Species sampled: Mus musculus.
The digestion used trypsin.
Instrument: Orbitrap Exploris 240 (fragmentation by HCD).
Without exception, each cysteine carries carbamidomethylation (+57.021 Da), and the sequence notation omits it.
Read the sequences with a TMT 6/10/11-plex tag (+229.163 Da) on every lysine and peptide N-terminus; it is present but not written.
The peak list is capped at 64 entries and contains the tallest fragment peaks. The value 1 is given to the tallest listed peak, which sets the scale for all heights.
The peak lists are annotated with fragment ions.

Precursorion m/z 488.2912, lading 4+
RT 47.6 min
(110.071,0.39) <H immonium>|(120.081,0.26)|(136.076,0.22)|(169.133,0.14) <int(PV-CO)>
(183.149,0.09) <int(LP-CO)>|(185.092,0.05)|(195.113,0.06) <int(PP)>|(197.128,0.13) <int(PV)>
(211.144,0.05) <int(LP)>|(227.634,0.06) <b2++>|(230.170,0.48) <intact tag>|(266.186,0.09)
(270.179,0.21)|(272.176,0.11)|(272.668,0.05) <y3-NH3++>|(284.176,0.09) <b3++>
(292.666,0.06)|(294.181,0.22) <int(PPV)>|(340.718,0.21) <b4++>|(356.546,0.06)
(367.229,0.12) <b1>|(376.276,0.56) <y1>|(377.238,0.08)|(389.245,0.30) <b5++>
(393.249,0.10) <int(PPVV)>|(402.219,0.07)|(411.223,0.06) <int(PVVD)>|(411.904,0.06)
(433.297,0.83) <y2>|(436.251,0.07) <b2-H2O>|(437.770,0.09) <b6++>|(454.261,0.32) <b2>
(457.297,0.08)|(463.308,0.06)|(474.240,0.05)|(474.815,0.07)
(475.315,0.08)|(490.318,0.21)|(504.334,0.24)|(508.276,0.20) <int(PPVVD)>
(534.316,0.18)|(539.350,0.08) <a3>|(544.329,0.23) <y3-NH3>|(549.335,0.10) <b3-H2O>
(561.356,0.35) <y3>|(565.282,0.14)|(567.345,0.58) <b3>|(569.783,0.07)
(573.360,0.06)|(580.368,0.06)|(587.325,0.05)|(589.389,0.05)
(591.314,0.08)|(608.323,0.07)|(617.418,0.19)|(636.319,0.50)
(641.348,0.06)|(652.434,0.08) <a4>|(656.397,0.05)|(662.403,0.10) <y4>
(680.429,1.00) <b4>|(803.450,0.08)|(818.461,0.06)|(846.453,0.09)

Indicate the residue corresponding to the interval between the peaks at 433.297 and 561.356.
Peak-to-peak difference 128.059; matches glutamine (Q), residue mass 128.059.

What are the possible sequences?
1. HSLLPPVVDTTQGK (prob. 0.99)

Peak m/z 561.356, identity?
m/z 561.356 corresponds to y3, i.e. the last 3 residues (QGK), charge 1+.

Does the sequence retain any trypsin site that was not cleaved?
Count: 0.

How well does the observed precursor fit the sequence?
Computed m/z 488.2911, giving +0.3 ppm error.